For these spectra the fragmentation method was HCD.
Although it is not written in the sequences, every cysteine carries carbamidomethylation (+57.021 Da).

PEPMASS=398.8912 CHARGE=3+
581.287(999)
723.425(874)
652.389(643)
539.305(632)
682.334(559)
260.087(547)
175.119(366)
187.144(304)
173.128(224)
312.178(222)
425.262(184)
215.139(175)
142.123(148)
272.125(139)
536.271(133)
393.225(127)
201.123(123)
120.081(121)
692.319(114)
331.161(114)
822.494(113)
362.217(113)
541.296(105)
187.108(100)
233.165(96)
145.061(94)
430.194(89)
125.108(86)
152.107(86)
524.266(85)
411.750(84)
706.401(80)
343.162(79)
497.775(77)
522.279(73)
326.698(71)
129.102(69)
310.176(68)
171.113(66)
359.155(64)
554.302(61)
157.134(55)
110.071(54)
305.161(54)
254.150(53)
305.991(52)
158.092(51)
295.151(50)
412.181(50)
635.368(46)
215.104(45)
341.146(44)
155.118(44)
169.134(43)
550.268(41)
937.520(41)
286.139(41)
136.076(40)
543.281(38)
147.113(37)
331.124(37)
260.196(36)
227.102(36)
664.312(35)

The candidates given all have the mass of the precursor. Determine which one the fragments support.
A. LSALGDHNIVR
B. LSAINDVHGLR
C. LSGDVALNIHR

C, sequence LSGDVALNIHR.

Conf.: 99%
Peak annotations: 175.119 [y1 +R] | 312.178 [y2 +H] | 425.262 [y3 +I] | 539.305 [y4 +N] | 652.389 [y5 +L] | 326.698 [y5++] | 723.425 [y6 +A] | 362.217 [y6++] | 822.494 [y7 +V] | 411.750 [y7++] | 937.520 [y8 +D] | 497.775 [y9++ +G] | 541.296 [y10++ +S] | 201.123 [b2 +LS] | 543.281 [b6] | 158.092 [y1-NH3] | 295.151 [y2-NH3] | 522.279 [y4-NH3] | 635.368 [y5-NH3] | 706.401 [y6-NH3] | 173.128 [a2] | 145.061 [internal SG] | 171.113 [internal VA] | 187.108 [internal DV-CO] | 215.104 [internal DV] | 260.087 [internal SGD] | 272.125 [internal GDV] | 286.139 [internal DVA] | 343.162 [internal GDVA] | 359.155 [internal SGDV] | 110.071 [immonium H]